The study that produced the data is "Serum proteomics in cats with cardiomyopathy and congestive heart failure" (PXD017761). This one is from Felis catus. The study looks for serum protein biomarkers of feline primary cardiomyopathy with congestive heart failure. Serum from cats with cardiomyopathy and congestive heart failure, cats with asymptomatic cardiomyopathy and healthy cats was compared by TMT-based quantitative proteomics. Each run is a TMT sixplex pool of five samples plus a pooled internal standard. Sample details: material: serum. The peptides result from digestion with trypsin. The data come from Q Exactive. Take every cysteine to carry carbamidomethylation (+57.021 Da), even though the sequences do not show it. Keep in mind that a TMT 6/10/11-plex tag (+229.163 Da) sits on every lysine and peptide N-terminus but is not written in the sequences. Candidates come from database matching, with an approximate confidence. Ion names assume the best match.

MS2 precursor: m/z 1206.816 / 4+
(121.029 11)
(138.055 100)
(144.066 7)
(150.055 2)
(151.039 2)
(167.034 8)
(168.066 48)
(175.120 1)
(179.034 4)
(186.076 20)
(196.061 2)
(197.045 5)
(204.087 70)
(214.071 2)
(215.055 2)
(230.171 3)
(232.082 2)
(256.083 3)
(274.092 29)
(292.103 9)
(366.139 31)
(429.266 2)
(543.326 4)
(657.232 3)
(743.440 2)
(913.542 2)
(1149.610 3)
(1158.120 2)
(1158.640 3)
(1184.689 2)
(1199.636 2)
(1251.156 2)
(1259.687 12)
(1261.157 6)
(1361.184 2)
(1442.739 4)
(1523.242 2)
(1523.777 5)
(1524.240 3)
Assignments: 138.055 (HexNAc fragment), 144.066 (HexNAc fragment), 168.066 (HexNAc-2H2O), 175.120 (y(1)), 186.076 (HexNAc-H2O), 204.087 (HexNAc), 230.171 (tag ion), 366.139 (HexHexNAc), 429.266 (b(3)), 543.326 (y(5)), 743.440 (y(7)), 913.542 (y(9)), 1158.120 (Y0(2+)), 1184.689 (y(12)), 1259.687 (Y1(2+)), 1442.739 (b(13)-17), 1523.242 (Y4(2+))
Call: AGALCLSNDTGLGLSLPASLR plus an N-glycan near 2508 Da; its composition is open, taking the precursor as the M+1 isotope peak - 90%
Measured neutral mass: 4823.235 Da